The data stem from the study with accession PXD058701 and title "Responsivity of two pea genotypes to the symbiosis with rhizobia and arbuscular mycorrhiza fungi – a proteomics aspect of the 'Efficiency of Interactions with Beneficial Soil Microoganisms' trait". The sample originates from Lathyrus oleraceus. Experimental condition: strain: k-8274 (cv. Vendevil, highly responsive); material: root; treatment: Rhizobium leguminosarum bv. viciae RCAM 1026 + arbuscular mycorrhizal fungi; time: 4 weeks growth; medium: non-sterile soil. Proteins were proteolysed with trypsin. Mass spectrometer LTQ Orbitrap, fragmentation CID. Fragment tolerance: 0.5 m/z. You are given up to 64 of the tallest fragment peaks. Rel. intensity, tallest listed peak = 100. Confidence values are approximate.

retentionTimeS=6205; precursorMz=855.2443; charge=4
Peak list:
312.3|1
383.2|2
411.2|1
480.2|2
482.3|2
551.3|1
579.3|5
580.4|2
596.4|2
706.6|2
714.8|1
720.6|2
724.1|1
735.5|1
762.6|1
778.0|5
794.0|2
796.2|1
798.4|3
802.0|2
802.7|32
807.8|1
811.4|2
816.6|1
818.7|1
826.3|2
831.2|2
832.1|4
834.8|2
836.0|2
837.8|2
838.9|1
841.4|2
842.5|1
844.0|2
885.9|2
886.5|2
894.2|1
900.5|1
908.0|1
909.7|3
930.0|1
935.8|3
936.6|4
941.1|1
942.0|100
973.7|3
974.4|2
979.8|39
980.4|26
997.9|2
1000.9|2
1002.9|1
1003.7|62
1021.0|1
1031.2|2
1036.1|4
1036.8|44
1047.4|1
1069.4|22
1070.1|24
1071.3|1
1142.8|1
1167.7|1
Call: VLVVANPANTNALILKEFAPSIPEKNITALTR
Est. probability: 0.90
Modified residues: none; Cleavages seen: 3 of 31; Species: Pisum sativum; Precursor neutral mass: 3416.948 Da
Fragment matches:
y(26) 3+: 942.0
y(28) 3+: 1003.7
y(27) 3+ or b(10): 979.8
y(30) 3+: 1069.4
b(6)-NH3: 579.3
b(6): 596.4
b(6)-NH3 isotope: 580.4